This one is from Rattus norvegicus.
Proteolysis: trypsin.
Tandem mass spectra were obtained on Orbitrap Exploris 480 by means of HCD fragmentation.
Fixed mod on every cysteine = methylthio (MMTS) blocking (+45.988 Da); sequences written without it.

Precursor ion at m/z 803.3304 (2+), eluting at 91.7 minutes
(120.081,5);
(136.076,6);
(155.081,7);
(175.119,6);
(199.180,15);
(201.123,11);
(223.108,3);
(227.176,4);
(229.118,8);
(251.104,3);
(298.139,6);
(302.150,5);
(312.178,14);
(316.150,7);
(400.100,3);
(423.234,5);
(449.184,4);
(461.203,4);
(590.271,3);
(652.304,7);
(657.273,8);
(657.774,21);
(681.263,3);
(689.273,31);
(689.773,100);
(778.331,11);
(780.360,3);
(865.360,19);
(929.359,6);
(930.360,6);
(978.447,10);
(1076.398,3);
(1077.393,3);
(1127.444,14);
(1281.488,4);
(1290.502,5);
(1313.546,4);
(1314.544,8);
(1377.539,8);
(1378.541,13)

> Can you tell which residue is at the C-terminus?
The residue is arginine (R).

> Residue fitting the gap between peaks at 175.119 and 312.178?
Peak-to-peak difference 137.059; matches histidine (H), residue mass 137.059.

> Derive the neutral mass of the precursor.
A neutral mass of 1604.646 Da follows from (m/z − 1.00728) × 2.

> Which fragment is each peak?
y1 +R at 175.12 | y2 +H at 312.18 | y4 +YD at 590.27 | y6 +GM at 778.33 | y7 +S at 865.36 | y8 +L at 978.45 | y9 +C at 1127.44 | y10 +Y at 1290.50 | y11 +S at 1377.54 | y11 2+ at 689.27 | b2 +DL at 229.12 | b3 +S at 316.15 | b3-H2O at 298.14 | b4-H2O at 461.20 | a2 at 201.12 | int. SY-CO at 223.11 | int. SY at 251.10 | int. SYC at 400.10 | immonium Y at 136.08

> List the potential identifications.
DLSYCLSGMYDHR (prob. 0.99)
Likely co-fragmented peptide: IIPGFM(+15.99)CQGGDFTR [z=2] - b2 at 227.18 | y3 at 423.23 | y6 at 652.30 | y7 at 780.36 | y8 at 929.36 | y9 at 1076.40